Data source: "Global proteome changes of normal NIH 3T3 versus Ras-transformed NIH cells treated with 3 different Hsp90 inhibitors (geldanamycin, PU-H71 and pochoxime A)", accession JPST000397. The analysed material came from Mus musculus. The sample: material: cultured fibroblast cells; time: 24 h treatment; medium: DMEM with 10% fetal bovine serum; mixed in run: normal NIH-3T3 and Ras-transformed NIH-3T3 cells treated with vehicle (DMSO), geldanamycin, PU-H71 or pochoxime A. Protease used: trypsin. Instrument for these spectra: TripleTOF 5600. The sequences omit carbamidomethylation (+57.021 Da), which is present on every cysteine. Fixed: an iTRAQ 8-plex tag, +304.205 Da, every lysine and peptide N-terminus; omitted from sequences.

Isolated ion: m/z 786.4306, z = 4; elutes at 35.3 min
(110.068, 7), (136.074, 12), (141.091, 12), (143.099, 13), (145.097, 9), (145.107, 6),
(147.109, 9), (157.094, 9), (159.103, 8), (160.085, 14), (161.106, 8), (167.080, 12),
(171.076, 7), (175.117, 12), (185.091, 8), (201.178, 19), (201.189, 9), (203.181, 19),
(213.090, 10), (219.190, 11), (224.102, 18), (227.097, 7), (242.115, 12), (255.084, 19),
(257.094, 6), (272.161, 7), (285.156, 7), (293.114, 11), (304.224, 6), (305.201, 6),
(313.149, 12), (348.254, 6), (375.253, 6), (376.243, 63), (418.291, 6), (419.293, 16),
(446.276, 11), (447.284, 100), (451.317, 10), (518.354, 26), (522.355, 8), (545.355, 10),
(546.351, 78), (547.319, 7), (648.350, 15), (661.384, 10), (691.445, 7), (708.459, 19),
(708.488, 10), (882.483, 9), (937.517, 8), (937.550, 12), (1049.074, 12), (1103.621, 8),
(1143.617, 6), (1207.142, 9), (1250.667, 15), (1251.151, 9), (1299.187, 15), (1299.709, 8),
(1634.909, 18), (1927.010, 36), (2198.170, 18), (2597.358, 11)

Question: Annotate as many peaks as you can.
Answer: 175.117 y1 | 708.459 y3 | 937.550 y5 | 661.384 y8 2+ | 1634.909 y11 | 882.483 y12 2+ | 1927.010 y13 | 1049.074 y15 2+ | 2198.170 y16 | 1207.142 y19 2+ | 1250.667 y20 2+ | 2597.358 y21 | 1299.187 y21 2+ | 376.243 b1 | 447.284 b2 | 546.351 b3 | 1103.621 b10 | 691.445 y3-NH3 | 348.254 a1 | 419.293 a2 | 518.354 a3 | 167.080 int(PS-H2O) | 185.091 int(PS) | 224.102 int(PSG-H2O) | 242.115 int(PSG) | 272.161 int(TGI) | 293.114 int(YE) | 313.149 int(PSGA) | 136.074 imm(Y)

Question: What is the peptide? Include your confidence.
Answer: AAVPSGASTGIYEALELRDNDKTR
Est. probability: 99%

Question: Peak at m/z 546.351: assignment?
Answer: The peak at m/z 546.351 is assigned to b3, which represents the first 3 residues (AAV), charge 1+.

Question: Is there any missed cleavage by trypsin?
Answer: The chain stayed uncut after R18 and K22, which makes 2.

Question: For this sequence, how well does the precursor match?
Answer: Against the calculated m/z of 786.4293, the error is +1.7 ppm.

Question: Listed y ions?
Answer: y1, y3, y5, y8, y11, y12, y13, y15, y16, y19, y20 and y21.